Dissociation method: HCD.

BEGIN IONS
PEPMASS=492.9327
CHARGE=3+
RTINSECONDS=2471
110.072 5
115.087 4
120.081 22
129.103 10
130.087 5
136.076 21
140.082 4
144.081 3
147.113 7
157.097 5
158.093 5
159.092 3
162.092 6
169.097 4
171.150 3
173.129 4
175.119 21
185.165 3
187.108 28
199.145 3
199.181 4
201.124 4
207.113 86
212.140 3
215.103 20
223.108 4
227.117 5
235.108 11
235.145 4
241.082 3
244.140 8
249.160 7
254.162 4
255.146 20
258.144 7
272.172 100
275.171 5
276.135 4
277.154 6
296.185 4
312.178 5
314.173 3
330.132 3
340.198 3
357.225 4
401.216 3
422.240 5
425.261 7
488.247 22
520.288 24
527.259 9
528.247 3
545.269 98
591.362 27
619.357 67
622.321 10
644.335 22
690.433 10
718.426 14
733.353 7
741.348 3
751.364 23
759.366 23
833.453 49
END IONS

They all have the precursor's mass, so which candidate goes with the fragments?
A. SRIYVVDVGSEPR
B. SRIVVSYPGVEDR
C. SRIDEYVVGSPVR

The answer is A.

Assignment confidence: confident, 99%
Peak identities:
- internal VG-CO, 129.103
- imm. Y, 136.076
- internal VG, 157.097
- y1-NH3, 158.093
- internal VV-CO, 171.150
- y1, 175.119
- internal VD-CO, 187.108
- internal VV, 199.145
- internal VD, 215.103
- b2-NH3, 227.117
- b2, 244.140
- internal IY-CO, 249.160
- y2-H2O, 254.162
- y2-NH3, 255.146
- y2, 272.172
- internal IY, 277.154
- internal VVD, 314.173
- b3-NH3, 340.198
- b3, 357.225
- y3, 401.216
- y4, 488.247
- b4, 520.288
- y5-H2O, 527.259
- y5-NH3, 528.247
- y5, 545.269
- a5, 591.362
- b5, 619.357
- y6, 644.335
- a6, 690.433
- b6, 718.426
- y7-H2O, 741.348
- y7, 759.366
- b7, 833.453